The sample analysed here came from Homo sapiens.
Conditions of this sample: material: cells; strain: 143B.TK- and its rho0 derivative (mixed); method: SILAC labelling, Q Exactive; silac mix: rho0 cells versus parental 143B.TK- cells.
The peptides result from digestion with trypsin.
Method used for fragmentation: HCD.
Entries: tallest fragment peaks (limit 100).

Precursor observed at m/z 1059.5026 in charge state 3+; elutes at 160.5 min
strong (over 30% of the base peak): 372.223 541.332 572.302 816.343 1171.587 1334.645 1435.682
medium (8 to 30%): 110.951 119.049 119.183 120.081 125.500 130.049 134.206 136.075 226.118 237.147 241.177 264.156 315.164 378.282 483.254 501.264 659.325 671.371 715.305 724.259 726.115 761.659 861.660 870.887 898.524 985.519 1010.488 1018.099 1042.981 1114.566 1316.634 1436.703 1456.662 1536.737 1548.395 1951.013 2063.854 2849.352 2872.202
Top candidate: TAQQNGDTPEAQGLDITTYGESNLVAEPQK selected as M+1
ID confidence: strong, 90%
Modified residues: none
Chemical formula: C133H211N37O53
Calculated mass: 3174.4953 Da
Explained intensity: 58%
Protein: Condensin complex subunit 2 (NCAPH, Q15003)
Position in protein: 598-627
Residues the ladder does not order: T1-D7, P9-I16, S22-L24, P28-K30
Assignments:
372.22 → y_3
501.26 → y_4
572.30 → y_5
671.37 → y_6
985.52 → y_9
1114.57 → y_10
1171.59 → y_11
1334.65 → y_12
1435.68 → y_13
1536.74 → y_14
715.31 → b_7
816.34 → b_8
483.25 → y_4-H2O
1316.63 → y_12-H2O
659.33 → y_12-NH3^2
226.12 → internal-PQ
315.16 → internal-SNL
136.08 → imm(Y)